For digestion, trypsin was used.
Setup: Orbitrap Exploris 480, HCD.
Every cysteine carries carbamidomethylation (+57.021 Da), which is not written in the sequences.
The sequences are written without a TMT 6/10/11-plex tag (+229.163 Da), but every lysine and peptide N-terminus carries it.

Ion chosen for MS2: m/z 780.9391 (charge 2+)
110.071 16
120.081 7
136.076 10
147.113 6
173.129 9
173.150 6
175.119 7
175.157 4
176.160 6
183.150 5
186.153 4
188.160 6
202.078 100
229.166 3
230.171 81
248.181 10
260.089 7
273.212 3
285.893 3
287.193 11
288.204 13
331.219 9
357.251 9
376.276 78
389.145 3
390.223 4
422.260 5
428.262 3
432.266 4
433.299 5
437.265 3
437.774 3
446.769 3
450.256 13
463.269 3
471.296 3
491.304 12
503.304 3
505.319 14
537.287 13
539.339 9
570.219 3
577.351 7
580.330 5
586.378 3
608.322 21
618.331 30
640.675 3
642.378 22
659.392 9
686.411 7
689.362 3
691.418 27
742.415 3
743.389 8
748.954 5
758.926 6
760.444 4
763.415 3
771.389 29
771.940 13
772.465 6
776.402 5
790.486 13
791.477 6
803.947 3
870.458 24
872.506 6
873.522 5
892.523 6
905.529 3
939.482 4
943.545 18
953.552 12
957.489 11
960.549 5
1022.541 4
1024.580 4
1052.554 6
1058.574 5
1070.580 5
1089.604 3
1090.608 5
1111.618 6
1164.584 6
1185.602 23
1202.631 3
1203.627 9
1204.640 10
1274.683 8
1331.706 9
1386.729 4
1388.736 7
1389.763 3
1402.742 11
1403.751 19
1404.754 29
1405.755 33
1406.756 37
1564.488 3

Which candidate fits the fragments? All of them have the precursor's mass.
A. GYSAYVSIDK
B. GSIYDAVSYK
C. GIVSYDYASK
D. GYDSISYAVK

A, which is GYSAYVSIDK.

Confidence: very strong, 99%
Explained peaks: 230.171 (cleaved tag) | 376.276 (y1) | 771.389 (b5) | 691.418 (y4) | 870.458 (b6) | 1185.602 (b9) | 608.322 (b4) | 537.287 (b3) | 771.940 (prec-H2O^2+) | 450.256 (b2) | 790.486 (y5) | 491.304 (y2) | 953.552 (y6) | 957.489 (b7) | 287.193 (b1) | 136.076 (immonium Y) | 1274.683 (y9) | 743.389 (a5) | 1111.618 (y8) | 1052.554 (b8-H2O) | 580.330 (a4) | 422.260 (a2) | 1070.580 (b8) | 939.482 (b7-H2O) | 1024.580 (y7) | 586.378 (y3-H2O)